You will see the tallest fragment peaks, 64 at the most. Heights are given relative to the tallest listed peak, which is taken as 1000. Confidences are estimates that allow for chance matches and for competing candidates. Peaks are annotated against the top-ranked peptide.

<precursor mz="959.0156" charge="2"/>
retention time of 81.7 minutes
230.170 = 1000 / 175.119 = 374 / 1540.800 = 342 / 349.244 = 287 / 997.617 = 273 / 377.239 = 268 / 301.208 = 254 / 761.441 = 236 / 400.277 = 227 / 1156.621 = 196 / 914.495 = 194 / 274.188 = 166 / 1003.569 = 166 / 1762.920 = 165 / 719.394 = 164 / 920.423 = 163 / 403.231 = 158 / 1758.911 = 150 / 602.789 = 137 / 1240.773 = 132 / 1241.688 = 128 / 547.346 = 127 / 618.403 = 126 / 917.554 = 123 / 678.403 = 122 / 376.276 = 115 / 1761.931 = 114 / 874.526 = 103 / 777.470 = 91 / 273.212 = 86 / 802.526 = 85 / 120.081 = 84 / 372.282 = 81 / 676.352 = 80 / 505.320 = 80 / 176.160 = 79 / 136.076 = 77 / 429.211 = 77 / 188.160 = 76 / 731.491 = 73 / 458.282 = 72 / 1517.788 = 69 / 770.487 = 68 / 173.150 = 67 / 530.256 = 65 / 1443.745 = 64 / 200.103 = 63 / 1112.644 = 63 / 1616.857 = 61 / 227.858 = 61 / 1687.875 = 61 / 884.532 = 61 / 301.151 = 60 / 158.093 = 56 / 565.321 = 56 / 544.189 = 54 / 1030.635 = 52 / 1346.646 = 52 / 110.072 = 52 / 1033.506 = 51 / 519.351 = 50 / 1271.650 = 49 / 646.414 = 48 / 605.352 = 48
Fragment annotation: 120.081: F immonium, 158.093: y1-NH3, 175.119: y1, 200.103: int(GAA), 230.170: cleaved tag, 349.244: a1, 377.239: b1, 544.189: int(PSDED), 676.352: b4, 770.487: y8, 884.532: y9, 920.423: b6, 997.617: y10, 1033.506: b7, 1112.644: y11, 1241.688: y12, 1346.646: b11, 1443.745: y14, 1540.800: y15
Assignment: [+229.1629]-FPSDEDLNGAAVALLR
Confidence: 99%
Modifications: a TMT 6/10/11-plex tag on the N-terminus; Theoretical neutral mass: 1916.0206 Da; Error: -2.1 ppm; Intensity explained: 42%; Bond coverage: 9 of 15; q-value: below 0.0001; Measured neutral mass: 1916.017 Da; Order not shown by the fragments: S3-D4, G9-A11, V12-L15

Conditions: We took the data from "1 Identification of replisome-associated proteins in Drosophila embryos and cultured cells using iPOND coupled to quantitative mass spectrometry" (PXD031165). Sampled organism(s): Drosophila melanogaster. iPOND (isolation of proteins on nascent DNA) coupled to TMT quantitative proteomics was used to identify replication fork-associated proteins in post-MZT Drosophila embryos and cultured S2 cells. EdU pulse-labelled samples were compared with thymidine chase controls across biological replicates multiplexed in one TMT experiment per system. The sample: extract: iPOND streptavidin pull-down of EdU-labelled nascent chromatin; multiplexed conditions: EdU pulse and thymidine chase replicates. The proteins underwent trypsin digestion. Fragmentation | HCD.